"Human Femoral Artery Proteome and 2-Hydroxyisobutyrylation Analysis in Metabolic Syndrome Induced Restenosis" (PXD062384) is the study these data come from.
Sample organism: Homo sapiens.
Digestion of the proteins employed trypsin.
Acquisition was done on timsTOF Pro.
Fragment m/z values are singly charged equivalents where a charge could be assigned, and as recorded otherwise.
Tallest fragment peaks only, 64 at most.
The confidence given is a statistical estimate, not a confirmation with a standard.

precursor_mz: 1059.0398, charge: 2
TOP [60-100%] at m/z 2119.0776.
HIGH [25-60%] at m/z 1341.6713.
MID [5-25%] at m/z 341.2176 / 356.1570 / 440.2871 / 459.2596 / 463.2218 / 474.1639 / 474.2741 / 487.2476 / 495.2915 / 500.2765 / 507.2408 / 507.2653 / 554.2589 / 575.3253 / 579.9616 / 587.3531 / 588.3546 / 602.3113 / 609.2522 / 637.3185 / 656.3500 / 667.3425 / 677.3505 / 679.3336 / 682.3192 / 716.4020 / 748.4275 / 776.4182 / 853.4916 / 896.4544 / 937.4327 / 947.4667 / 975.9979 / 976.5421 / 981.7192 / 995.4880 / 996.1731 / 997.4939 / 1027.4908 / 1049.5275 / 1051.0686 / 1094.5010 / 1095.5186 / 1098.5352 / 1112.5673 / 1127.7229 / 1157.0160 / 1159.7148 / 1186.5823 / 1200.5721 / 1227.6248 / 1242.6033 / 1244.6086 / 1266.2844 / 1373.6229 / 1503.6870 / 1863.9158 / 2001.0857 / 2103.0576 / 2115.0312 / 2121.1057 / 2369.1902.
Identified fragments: y4+ 554.2589, y5+ 667.3425, y7+ 896.4544, y8+ 997.4939, y9+ 1098.5352, y11+ 1242.6033, y12+ 1341.6713, b4+ 507.2408, b6+ 677.3505, b7+ 776.4182, b5-H2O+ 602.3113, a7+ 748.4275
Match: LYETLGVVGSTTTQLYTDR
Confidence: very strong, 99%
Mods: none | Calculated mass: 2116.0688 Da | Matched intensity: 23% | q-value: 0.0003 | Species: Homo sapiens